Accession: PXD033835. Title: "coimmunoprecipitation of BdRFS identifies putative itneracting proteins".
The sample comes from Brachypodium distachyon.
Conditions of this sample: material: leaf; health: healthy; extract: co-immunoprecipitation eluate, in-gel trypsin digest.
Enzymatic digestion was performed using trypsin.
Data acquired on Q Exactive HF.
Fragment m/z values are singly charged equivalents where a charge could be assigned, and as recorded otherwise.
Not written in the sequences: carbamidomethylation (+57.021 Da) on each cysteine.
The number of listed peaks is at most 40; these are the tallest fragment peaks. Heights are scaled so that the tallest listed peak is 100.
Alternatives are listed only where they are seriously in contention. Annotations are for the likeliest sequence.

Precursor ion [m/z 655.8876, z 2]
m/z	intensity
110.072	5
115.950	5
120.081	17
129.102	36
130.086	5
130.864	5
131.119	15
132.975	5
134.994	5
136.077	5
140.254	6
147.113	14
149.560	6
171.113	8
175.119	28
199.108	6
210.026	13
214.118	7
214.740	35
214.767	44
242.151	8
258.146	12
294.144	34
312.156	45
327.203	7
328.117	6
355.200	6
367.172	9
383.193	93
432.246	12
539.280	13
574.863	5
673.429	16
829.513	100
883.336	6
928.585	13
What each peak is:
m/z 829.513: y8
m/z 383.193: b4
m/z 312.156: b3
m/z 129.102: y1-H2O
m/z 294.144: b3-H2O
m/z 673.429: y6
m/z 147.113: y1
m/z 539.280: b6
m/z 928.585: y9
m/z 432.246: y4
m/z 258.146: y2-H2O
m/z 171.113: int. VA
m/z 327.203: int. VAVG
m/z 355.200: a4
m/z 130.086: y1-NH3
What it could be:
#1 [Gln->pyro-Glu]-QTVAVGVIKGVEK	99%
PTMs: cyclisation to pyroglutamate on the N-terminus | Molecular formula: C59H103N15O18 | Mass error: +0.1 ppm | Intensity explained: 63% | Cleavages seen: 7 of 12